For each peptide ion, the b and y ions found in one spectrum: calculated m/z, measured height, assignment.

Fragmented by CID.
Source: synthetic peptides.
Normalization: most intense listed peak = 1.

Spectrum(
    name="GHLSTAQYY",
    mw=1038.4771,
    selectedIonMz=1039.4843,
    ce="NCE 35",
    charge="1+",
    mz_array=[308.172,395.204,473.203,496.251,567.289,695.347,732.320,845.404,858.410],
    intensity_array=[0.03,0.02,0.01,0.03,0.18,0.40,0.02,0.07,1.00],
    label=["b3","b4","y3","b5","b6","b7","y6","y7","b8"]
)

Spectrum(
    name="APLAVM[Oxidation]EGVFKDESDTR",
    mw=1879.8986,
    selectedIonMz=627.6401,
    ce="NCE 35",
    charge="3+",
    mz_array=[276.167,282.181,353.218,361.651,391.194,425.699,452.287,478.226,499.233,548.767,577.278,580.313,599.322,607.268,637.826,641.799,702.347,715.317,722.295,728.365,745.863,764.851,785.386,800.370,803.377,850.390,853.901,856.912,884.455,905.438,997.458,1031.523,1153.548,1159.618],
    intensity_array=[0.61,0.11,0.11,0.01,0.01,0.05,0.09,0.06,0.09,0.03,0.10,0.02,0.10,0.12,0.03,0.02,0.08,0.33,0.21,0.04,0.02,0.59,0.05,0.98,0.93,0.03,0.05,1.00,0.02,0.07,0.02,0.08,0.02,0.02],
    label=["y2","b3","b4","y6++","y3","y7++","b5","y4","y8++","y9++","y10++","b11++","b6","y5","b12++","y11++","b13++","y12++","y6","b7","b14++","y13++","b8","y14++","b15++","y7","b16++","y15++","b9","y16++","y8","b10","y10","b11"]
)

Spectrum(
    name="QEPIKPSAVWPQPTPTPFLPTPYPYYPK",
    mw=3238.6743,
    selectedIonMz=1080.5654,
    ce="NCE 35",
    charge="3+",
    mz_array=[407.229,563.284,568.809,619.826,667.345,681.364,693.393,741.887,780.425,840.937,851.462,879.465,927.461,927.991,939.987,950.531,1001.525,1004.017,1052.543,1058.067,1125.562,1136.610,1145.583,1157.118,1195.117,1238.646,1287.176,1322.678,1361.721,1386.725,1417.234,1482.767,1491.794,1498.765,1559.822,1680.867,1757.922,1878.968],
    intensity_array=[0.01,0.01,0.01,0.02,0.06,0.02,0.07,0.09,0.04,0.19,0.01,0.19,0.06,0.03,0.59,0.09,0.02,0.01,1.00,0.11,0.32,0.37,0.25,0.03,0.01,0.05,0.02,0.07,0.20,0.03,0.01,0.12,0.08,0.04,0.05,0.13,0.02,0.07],
    label=["y3","y9++","b10++","y10++","y5","b12++","b6","y12++","b7","y14++","b8","b16++","y7","b17++","y16++","b9","b18++","y17++","y18++","b19++","y9","b10","y19++","b21++","y20++","y10","b23++","y23++","b12","y24++","b25++","y12","y26++","b26++","b14","y14","b16","y16"]
)

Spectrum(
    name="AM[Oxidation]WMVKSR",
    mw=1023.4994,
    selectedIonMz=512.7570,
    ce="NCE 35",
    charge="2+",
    mz_array=[175.119,219.080,245.161,262.151,390.246,403.721,405.159,425.701,477.238,489.314,536.200,620.355,635.268,763.363,806.434,850.395],
    intensity_array=[0.05,0.15,0.01,0.17,0.31,0.54,0.20,0.02,0.30,0.37,0.08,0.38,0.13,0.02,1.00,0.05],
    label=["y1","b2","y4++","y2","y3","y6++","b3","b7++","y7++","y4","b4","y5","b5","b6","y6","b7"]
)

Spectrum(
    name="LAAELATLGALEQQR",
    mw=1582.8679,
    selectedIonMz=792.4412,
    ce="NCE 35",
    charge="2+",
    mz_array=[303.178,385.208,431.236,498.292,543.799,560.279,569.329,664.862,670.377,673.363,700.381,744.400,783.461,801.421,840.483,911.520,914.505,1015.553,1024.604,1086.590,1153.646,1199.674,1281.705,1409.763],
    intensity_array=[0.05,0.03,0.20,0.04,0.03,0.45,0.06,0.01,0.10,0.28,0.02,0.26,0.35,1.00,0.09,0.14,0.18,0.23,0.18,0.13,0.12,0.03,0.05,0.05],
    label=["y2","b4","y3","b5","y10++","y4","b6","y12++","b7","y5","y13++","y6","b8","y7","b9","b10","y8","y9","b11","y10","b12","y11","b13","b14"]
)

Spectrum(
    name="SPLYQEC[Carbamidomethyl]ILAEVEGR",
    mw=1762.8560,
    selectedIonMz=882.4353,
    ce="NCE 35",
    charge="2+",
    mz_array=[298.176,361.183,443.753,460.251,461.239,589.294,652.319,660.331,718.341,733.851,773.415,790.393,838.919,886.499,991.455,1046.530,1104.539,1175.577,1303.631,1304.619,1403.688,1466.694,1532.730,1579.778,1589.752],
    intensity_array=[0.10,0.19,0.03,0.35,0.23,0.63,0.03,0.95,0.25,0.14,0.81,0.07,0.31,0.03,0.25,0.67,0.33,1.00,0.84,0.57,0.13,0.45,0.11,0.07,0.02],
    label=["b3","y3","y8++","y4","b4","y5","y11++","y6","b6","y12++","y7","y13++","y14++","y8","b8","y9","b9","b10","y11","b11","b12","y12","b13","y13","b14"]
)

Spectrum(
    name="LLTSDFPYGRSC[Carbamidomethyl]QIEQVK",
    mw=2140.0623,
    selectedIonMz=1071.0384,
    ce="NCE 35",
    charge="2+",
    mz_array=[374.240,503.282,602.809,616.366,619.314,677.350,699.330,732.867,763.359,806.401,819.901,863.914,884.422,904.456,907.431,937.467,948.451,957.954,991.488,994.488,997.986,1014.496,1147.589,1150.589,1204.610,1237.621,1367.674,1397.652,1464.726,1525.710,1611.795,1638.794,1767.837,1813.854,1895.896,1914.901,1994.964],
    intensity_array=[0.02,0.04,0.02,0.04,0.03,0.03,0.02,0.06,0.03,1.00,0.03,0.03,0.08,0.03,0.07,0.03,0.07,0.13,0.12,0.02,0.11,0.07,0.02,0.09,0.08,0.06,0.04,0.05,0.32,0.14,0.14,0.17,0.23,0.02,0.10,0.01,0.04],
    label=["y3","y4","y10++","y5","b11++","b6","b12++","y12++","b13++","y13++","b14++","y14++","b15++","y7","y15++","b8","b16++","y16++","y8","b9","b17++","y17++","y9","b10","y10","b11","y11","b12","y12","b13","y13","b14","b15","y15","b16","y16","b17"]
)

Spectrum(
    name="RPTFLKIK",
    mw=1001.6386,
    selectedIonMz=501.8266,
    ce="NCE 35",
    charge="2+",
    mz_array=[147.113,251.192,254.161,260.197,308.184,324.726,355.209,372.232,375.250,388.292,423.776,428.774,615.361,743.456,749.492,846.545,856.540],
    intensity_array=[0.04,0.02,0.05,0.16,0.01,0.02,0.06,0.52,0.02,0.06,0.03,0.31,0.15,1.00,0.02,0.08,0.51],
    label=["y1","y4++","b2","y2","b5++","y5++","b3","b6++","y6++","y3","y7++","b7++","b5","b6","y6","y7","b7"]
)